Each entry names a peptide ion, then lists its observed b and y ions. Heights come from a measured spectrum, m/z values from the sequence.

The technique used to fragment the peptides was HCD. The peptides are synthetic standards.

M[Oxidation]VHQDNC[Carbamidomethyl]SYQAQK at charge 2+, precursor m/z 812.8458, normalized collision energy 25
mz=1279.483 int=200 [b10]
mz=1241.521 int=200 [y10]
mz=1113.463 int=200 [y9]
mz=689.794 int=1000 [y11^2]
mz=384.170 int=200 [b3]

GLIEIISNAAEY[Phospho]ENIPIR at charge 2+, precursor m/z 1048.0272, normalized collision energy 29
mz=1569.731 int=310 [y13]
mz=1456.647 int=600 [y12]
mz=1369.615 int=190 [y11]
mz=1255.572 int=200 [y10]
mz=1184.535 int=560 [y9]
mz=1113.498 int=160 [y8]
mz=984.455 int=150 [y7]
mz=911.520 int=120 [b9]
mz=741.425 int=40 [y6]
mz=639.408 int=80 [b6]
mz=612.383 int=50 [y5]
mz=526.324 int=340 [b5]
mz=498.340 int=180 [y4]
mz=413.239 int=530 [b4]
mz=385.256 int=1000 [y3]
mz=284.197 int=180 [b3]
mz=175.119 int=70 [y1]

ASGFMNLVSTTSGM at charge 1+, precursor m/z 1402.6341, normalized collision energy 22
mz=1253.583 int=100 [b13]
mz=1244.565 int=80 [y12]
mz=1196.562 int=160 [b12]
mz=1109.530 int=220 [b11]
mz=1040.475 int=50 [y10]
mz=1008.482 int=200 [b10]
mz=909.435 int=110 [y9]
mz=907.434 int=230 [b9]
mz=820.402 int=1000 [b8]
mz=795.392 int=90 [y8]
mz=721.334 int=340 [b7]
mz=682.308 int=130 [y7]
mz=608.250 int=40 [b6]
mz=583.239 int=60 [y6]
mz=494.207 int=20 [b5]

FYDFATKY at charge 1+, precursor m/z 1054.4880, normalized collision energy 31
mz=907.420 int=20 [y7]
mz=873.414 int=20 [b7]
mz=745.319 int=50 [b6]
mz=744.356 int=50 [y6]
mz=644.271 int=90 [b5]
mz=629.329 int=100 [y5]
mz=573.234 int=90 [b4]
mz=482.261 int=120 [y4]
mz=426.166 int=1000 [b3]
mz=411.224 int=190 [y3]
mz=311.139 int=200 [b2]
mz=310.176 int=290 [y2]

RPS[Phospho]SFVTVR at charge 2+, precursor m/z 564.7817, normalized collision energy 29
mz=875.402 int=350 [y7]
mz=754.328 int=50 [b6]
mz=708.404 int=250 [y6]
mz=621.372 int=40 [y5]
mz=474.303 int=40 [y4]
mz=375.235 int=80 [y3]
mz=274.187 int=30 [y2]
mz=254.161 int=1000 [b2]
mz=175.119 int=440 [y1]

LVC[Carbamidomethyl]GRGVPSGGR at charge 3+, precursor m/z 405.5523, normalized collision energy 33
mz=742.403 int=20 [b7]
mz=643.334 int=30 [b6]
mz=629.337 int=80 [y7]
mz=572.315 int=10 [y6]
mz=551.283 int=420 [y11^2]
mz=501.749 int=1000 [y10^2]
mz=473.247 int=280 [y5]
mz=421.733 int=80 [y9^2]
mz=376.194 int=100 [y4]
mz=289.162 int=30 [y3]
mz=237.127 int=60 [y5^2]
mz=213.160 int=40 [b2]
mz=175.119 int=50 [y1]

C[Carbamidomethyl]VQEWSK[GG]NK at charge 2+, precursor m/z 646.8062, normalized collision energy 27
mz=1033.506 int=1000 [y7]
mz=905.448 int=540 [y6]
mz=776.405 int=530 [y5]
mz=590.326 int=310 [y4]
mz=517.208 int=280 [b4]
mz=388.165 int=260 [b3]
mz=261.156 int=150 [y2]
mz=260.106 int=540 [b2]
mz=147.113 int=160 [y1]

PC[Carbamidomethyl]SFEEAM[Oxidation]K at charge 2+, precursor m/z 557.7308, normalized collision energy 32
mz=1017.402 int=660 [y8]
mz=968.349 int=20 [b8]
mz=857.371 int=800 [y7]
mz=821.313 int=140 [b7]
mz=770.339 int=220 [y6]
mz=750.276 int=190 [b6]
mz=623.271 int=160 [y5]
mz=621.234 int=130 [b5]
mz=509.204 int=90 [y8^2]
mz=494.228 int=180 [y4]
mz=492.191 int=80 [b4]
mz=365.185 int=280 [y3]
mz=345.123 int=210 [b3]
mz=294.148 int=240 [y2]
mz=258.091 int=1000 [b2]
mz=147.113 int=310 [y1]

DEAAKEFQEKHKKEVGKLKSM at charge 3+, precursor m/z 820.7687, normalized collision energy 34
mz=1284.746 int=99 [y11]
mz=1176.553 int=99 [b10]
mz=1147.687 int=165 [y10]
mz=1108.615 int=220 [y19^2]
mz=1073.096 int=220 [y18^2]
mz=1048.560 int=417 [b18^2]
mz=1037.578 int=319 [y17^2]
mz=1019.592 int=242 [y9]
mz=992.018 int=209 [b17^2]
mz=973.530 int=539 [y16^2]
mz=909.009 int=352 [y15^2]
mz=899.460 int=154 [b15^2]
mz=891.497 int=242 [y8]
mz=835.475 int=132 [y14^2]
mz=785.405 int=165 [b13^2]
mz=762.454 int=154 [y7]
mz=721.357 int=461 [b12^2]
mz=706.924 int=165 [y12^2]
mz=663.386 int=220 [y6]
mz=657.310 int=110 [b11^2]
mz=644.289 int=264 [b6]
mz=642.876 int=374 [y11^2]
mz=574.347 int=143 [y10^2]
mz=478.269 int=198 [y4]
mz=387.151 int=352 [b4]
mz=365.185 int=483 [y3]
mz=316.114 int=1000 [b3]
mz=245.077 int=835 [b2]
mz=237.090 int=253 [y2]

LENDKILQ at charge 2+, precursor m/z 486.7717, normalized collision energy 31
mz=859.452 int=508 [y7]
mz=826.467 int=254 [b7]
mz=730.409 int=1000 [y6]
mz=713.383 int=825 [b6]
mz=616.366 int=143 [y5]
mz=600.299 int=508 [b5]
mz=501.340 int=159 [y4]
mz=472.204 int=79 [b4]
mz=373.245 int=32 [y3]
mz=357.177 int=32 [b3]
mz=260.160 int=365 [y2]
mz=243.134 int=810 [b2]
mz=147.076 int=984 [y1]

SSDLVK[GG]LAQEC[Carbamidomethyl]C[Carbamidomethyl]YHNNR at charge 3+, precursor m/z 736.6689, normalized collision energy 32
mz=1464.611 int=220 [y11]
mz=1351.527 int=430 [y10]
mz=1280.490 int=340 [y9]
mz=1152.431 int=480 [y8]
mz=1023.388 int=440 [y7]
mz=959.954 int=60 [y14^2]
mz=903.412 int=300 [y13^2]
mz=863.358 int=340 [y6]
mz=853.878 int=840 [y12^2]
mz=744.389 int=110 [b6]
mz=732.809 int=620 [y11^2]
mz=703.327 int=280 [y5]
mz=676.267 int=730 [y10^2]
mz=640.748 int=100 [y9^2]
mz=576.719 int=110 [y8^2]
mz=540.264 int=510 [y4]
mz=512.198 int=90 [y7^2]
mz=502.251 int=170 [b5]
mz=403.182 int=460 [b4]
mz=290.098 int=1000 [b3]
mz=289.162 int=160 [y2]
mz=270.635 int=40 [y4^2]
mz=175.119 int=160 [y1]
mz=175.071 int=130 [b2]